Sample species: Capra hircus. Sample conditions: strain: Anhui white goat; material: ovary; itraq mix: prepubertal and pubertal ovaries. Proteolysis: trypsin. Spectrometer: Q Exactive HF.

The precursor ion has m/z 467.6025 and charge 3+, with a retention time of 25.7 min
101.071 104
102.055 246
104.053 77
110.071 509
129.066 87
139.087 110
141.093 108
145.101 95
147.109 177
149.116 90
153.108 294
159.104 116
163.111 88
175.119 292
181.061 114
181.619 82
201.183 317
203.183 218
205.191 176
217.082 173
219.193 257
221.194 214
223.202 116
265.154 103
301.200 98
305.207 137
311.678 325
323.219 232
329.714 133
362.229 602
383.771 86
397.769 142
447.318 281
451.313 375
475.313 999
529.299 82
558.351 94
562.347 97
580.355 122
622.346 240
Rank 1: (itraq8)-GLM(ox)AGAEK(itraq8), probability 0.99
PTMs: an iTRAQ 8-plex tag on the N-terminus, oxidation on M3 and an iTRAQ 8-plex tag on K8
Molecular formula: C46[13C]14H105N15[15N]2O18S
Precursor mass error: -7.0 ppm
Share of listed intensity explained: 40%
Bonds covered: 5 of 7
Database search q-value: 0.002
Protein's organism: Capra hircus
Neutral mass: 1399.786 Da
Stretches of unproven order: A4-A6
Annotated peaks:
101.071 104 unknown
102.055 246 imm(E)
104.053 77 imm(M)
110.071 509 unknown
129.066 87 unknown
139.087 110 unknown
141.093 108 unknown
145.101 95 unknown
147.109 177 unknown
149.116 90 unknown
153.108 294 unknown
159.104 116 unknown
163.111 88 unknown
175.119 292 unknown
181.061 114 unknown
181.619 82 unknown
201.183 317 unknown
203.183 218 unknown
205.191 176 unknown
217.082 173 unknown
219.193 257 unknown
221.194 214 unknown
223.202 116 unknown
265.154 103 unknown
301.200 98 unknown
305.207 137 tag ion
311.678 325 unknown
323.219 232 unknown
329.714 133 unknown
362.229 602 b1
383.771 86 unknown
397.769 142 unknown
447.318 281 a2
451.313 375 y1
475.313 999 b2
529.299 82 unknown
558.351 94 b3-CH4SO
562.347 97 y2-H2O
580.355 122 y2
622.346 240 b3